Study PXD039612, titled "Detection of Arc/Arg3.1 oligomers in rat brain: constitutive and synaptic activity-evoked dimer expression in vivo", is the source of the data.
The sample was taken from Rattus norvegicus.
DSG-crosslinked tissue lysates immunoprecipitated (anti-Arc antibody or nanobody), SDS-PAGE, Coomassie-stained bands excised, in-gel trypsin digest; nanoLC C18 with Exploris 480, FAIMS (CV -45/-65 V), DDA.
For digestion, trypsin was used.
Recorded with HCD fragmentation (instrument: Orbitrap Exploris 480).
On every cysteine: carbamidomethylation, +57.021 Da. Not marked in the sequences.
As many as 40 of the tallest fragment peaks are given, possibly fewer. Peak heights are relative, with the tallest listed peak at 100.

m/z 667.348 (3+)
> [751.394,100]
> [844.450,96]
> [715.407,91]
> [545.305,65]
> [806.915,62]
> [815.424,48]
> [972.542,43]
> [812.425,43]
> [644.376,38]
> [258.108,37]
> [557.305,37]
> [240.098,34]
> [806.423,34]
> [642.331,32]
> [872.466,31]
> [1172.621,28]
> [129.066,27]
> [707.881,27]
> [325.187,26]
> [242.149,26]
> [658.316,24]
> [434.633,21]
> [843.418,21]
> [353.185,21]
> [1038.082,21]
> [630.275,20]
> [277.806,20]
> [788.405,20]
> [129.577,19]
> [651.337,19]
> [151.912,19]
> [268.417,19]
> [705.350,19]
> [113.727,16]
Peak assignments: 545.31 (y5), 644.38 (y6 +V), 715.41 (y7 +A), 844.45 (y8 +E), 972.54 (y9 +K), 1172.62 (y11 +AE), 651.34 (y12^2 +E), 707.88 (y13^2 +L), 751.39 (y14^2 +S), 815.42 (y15^2 +Q), 258.11 (b2 +EQ), 642.33 (y12-H2O^2), 806.42 (y15-H2O^2), 806.92 (y15-NH3^2), 240.10 (b2-H2O), 353.19 (b3-H2O), 242.15 (int QI)
Match: EQIQSLEAEKEAVAEAVR, confident
Molecular formula: C84H142N24O32 | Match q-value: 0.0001 | Neutral mass: 1999.022 Da | Order taken from the database: E1-Q2, A8-E9, A14-R18